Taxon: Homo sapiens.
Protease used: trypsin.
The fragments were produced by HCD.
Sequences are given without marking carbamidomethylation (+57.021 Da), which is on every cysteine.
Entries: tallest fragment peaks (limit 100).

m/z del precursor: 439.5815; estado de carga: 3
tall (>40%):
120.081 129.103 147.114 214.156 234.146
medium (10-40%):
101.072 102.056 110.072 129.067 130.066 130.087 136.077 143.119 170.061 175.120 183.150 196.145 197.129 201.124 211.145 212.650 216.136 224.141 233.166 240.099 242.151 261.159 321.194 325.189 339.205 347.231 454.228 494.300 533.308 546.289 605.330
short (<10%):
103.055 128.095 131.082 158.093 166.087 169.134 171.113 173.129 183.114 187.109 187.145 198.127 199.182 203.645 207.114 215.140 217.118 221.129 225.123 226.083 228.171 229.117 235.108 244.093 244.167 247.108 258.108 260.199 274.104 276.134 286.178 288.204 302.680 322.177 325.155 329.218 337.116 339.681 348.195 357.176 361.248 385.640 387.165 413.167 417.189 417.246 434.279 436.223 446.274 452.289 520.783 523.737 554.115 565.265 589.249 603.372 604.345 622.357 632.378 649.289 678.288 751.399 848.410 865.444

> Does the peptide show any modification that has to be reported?
Negative.

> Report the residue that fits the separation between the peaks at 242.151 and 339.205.
The gap equals 97.054 and corresponds to proline (P), which has a residue mass of 97.053.

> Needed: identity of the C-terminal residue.
Lysine [K].

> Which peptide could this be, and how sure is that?
QIPLNEQFLSK
Certainty: 99%

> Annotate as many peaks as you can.
a1 101.072
immonium E 102.056
immonium F 120.081
y1-H2O 129.103
y1-NH3 130.087
y1 147.114
internal LS-CO 173.129
internal LS-H2O 183.114
internal IP-CO 183.150
internal LS 201.124
internal IP 211.145
a2 214.156
y2-H2O 216.136
y2-NH3 217.118
b2-H2O 224.141
b2-NH3 225.123
internal NE-H2O 226.083
internal FL-CO 233.166
y2 234.146
internal EQ-H2O 240.099
b2 242.151
internal NE 244.093
internal EQ 258.108
internal FL 261.159
internal QF 276.134
y5-H2O^2 302.680
b3-H2O 321.194
b3-NH3 322.177
internal PLN 325.189
y3-H2O 329.218
b3 339.205
y3 347.231
internal FLS 348.195
internal LNE 357.176
b4-H2O 434.279
b4 452.289
internal PLNE 454.228
y4 494.300
y5-H2O 604.345
y5-NH3 605.330
y5 622.357
y6 751.399
y7 865.444

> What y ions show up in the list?
y1, y2, y3, y4, y5, y6 and y7.

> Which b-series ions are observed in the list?
b2, b3 and b4.

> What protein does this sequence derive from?
Aldehyde oxidase (AOX1, Q06278), residues 389 to 399.

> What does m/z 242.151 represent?
The signal at m/z 242.151 is annotated b2: the first 2 residues (QI), charge 1+.